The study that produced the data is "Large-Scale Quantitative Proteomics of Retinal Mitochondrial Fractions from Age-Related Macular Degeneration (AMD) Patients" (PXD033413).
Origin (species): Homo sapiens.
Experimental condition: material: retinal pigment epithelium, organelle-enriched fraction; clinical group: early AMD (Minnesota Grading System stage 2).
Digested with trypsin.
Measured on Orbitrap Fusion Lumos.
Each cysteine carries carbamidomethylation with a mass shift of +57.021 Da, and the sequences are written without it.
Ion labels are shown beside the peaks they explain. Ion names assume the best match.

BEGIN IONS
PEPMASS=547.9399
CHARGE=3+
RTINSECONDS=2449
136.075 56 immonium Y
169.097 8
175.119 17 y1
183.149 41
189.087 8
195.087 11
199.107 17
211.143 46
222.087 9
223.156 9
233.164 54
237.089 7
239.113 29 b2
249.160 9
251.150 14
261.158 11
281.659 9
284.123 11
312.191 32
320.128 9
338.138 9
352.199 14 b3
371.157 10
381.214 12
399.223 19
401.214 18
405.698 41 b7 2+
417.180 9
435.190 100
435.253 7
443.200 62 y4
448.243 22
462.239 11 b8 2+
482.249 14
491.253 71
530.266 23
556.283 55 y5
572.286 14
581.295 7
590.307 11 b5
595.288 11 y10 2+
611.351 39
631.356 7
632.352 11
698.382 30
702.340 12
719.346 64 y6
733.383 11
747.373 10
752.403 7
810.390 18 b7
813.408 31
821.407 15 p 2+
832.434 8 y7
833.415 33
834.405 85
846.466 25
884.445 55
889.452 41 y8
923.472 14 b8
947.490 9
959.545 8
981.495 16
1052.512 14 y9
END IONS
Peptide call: THLTHYGIYLGD[Dehydrated]NR [0.85]; or other [0.15]
Molecular formula: C74H108N22O21; Calculated monoisotopic mass: 1640.8059 Da; Share of listed intensity explained: 32%; Species: Homo sapiens